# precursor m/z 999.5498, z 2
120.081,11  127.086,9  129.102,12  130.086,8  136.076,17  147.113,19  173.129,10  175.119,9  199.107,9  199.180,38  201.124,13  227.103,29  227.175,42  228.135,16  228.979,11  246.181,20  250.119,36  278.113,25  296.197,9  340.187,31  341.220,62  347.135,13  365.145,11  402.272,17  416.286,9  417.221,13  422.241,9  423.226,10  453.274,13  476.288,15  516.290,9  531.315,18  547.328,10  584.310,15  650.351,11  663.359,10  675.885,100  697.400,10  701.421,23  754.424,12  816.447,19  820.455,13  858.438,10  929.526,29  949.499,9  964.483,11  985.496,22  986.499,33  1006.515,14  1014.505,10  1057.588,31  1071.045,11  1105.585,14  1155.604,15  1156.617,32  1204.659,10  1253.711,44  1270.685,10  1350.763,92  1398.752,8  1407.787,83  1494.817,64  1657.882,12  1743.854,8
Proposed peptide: LLNYSGPPVQLN(deam)AVEGVVK 0.99
Chemical formula: C91H148N22O28
Precursor error: +0.9 ppm
Bond coverage: 14 of 18
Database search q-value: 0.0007
Stretches of unproven order: P8-V9, A13-V14, G16-V17
Assigned peaks: y1 = 147.113 | y2 = 246.181 | y4 = 402.272 | y5 = 531.315 | y7 = 701.421 | y8 = 816.447 | y9 = 929.526 | y10 = 1057.588 | y12 = 1253.711 | y13 = 1350.763 | y13++ = 675.885 | y14 = 1407.787 | y15 = 1494.817 | y16 = 1657.882 | b2 = 227.175 | b3 = 341.220 | y1-H2O = 129.102 | y1-NH3 = 130.086 | a2 = 199.180 | int LN = 228.135 | int NY-CO = 250.119 | int NY = 278.113 | int NYS-H2O = 347.135 | int NYS = 365.145 | int PPVQ = 422.241 | int PPVQLN(deam) = 650.351 | imm Y = 136.076

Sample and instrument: Sample details: organism: Metallosphaera javensis; material: whole cells; treatment: none (host monoculture). For digestion, trypsin was used. MS2 spectra: HCD, acquired on Orbitrap Exploris 480.